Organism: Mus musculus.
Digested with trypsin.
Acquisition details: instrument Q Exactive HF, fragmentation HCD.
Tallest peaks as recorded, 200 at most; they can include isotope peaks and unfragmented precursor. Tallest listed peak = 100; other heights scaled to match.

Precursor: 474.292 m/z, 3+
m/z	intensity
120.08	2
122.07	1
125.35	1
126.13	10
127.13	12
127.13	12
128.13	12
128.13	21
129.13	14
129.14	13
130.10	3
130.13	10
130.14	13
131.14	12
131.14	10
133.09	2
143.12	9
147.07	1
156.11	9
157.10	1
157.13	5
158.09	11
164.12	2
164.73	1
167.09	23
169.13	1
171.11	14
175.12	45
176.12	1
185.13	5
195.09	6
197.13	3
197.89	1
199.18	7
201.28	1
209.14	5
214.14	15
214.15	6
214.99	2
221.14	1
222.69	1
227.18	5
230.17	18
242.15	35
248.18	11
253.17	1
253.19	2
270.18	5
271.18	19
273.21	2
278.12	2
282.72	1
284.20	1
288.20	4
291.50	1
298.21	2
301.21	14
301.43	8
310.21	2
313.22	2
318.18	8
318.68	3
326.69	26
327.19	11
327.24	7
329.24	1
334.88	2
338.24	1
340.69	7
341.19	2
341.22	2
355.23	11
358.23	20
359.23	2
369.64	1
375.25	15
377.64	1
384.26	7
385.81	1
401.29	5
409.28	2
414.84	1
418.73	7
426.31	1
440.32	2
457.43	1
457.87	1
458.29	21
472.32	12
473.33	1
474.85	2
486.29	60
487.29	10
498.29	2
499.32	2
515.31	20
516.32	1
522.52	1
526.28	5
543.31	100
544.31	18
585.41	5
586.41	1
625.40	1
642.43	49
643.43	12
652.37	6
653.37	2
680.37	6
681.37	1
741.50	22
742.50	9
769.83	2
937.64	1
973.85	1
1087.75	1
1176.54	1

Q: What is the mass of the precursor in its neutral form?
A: The calculation (m/z − 1.00728) × 3 returns 1419.854 Da.

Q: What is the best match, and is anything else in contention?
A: (tmt)-AGQGHVGLALLR
Confidence: firm, 99%

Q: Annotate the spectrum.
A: [(126.13, "reporter"), (127.13, "reporter"), (127.13, "reporter"), (128.13, "reporter"), (128.13, "reporter"), (129.13, "reporter"), (129.14, "reporter"), (130.13, "reporter"), (130.14, "reporter"), (131.14, "reporter"), (131.14, "reporter"), (143.12, "internal-GL-CO"), (157.10, "internal-VG"), (157.13, "internal-LA-CO"), (158.09, "y1-NH3"), (167.09, "internal-GH-CO"), (171.11, "internal-GL"), (175.12, "y1"), (176.12, "y1 M+1"), (185.13, "internal-LA"), (195.09, "internal-GH"), (199.18, "internal-LL-CO"), (227.18, "internal-LL"), (230.17, "cleaved tag"), (242.15, "internal-GLA"), (270.18, "internal-VGL"), (271.18, "y2-NH3"), (273.21, "a1"), (288.20, "y2"), (298.21, "internal-LAL"), (301.21, "b1"), (340.69, "b5^2+"), (341.19, "b5^2+ M+1"), (341.22, "internal-VGLA"), (355.23, "internal-GLAL"), (358.23, "b2"), (359.23, "b2 M+1"), (384.26, "y3-NH3"), (401.29, "y3"), (418.73, "b7^2+"), (458.29, "a3"), (472.32, "y4"), (473.33, "y4 M+1"), (486.29, "b3"), (487.29, "b3 M+1"), (515.31, "a4"), (516.32, "a4 M+1"), (526.28, "b4-NH3"), (543.31, "b4"), (544.31, "b4 M+1"), (585.41, "y5"), (586.41, "y5 M+1"), (625.40, "y6-NH3"), (642.43, "y6"), (643.43, "y6 M+1"), (652.37, "a5"), (653.37, "a5 M+1"), (680.37, "b5"), (681.37, "b5 M+1"), (741.50, "y7"), (742.50, "y7 M+1")]

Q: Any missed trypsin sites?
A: None.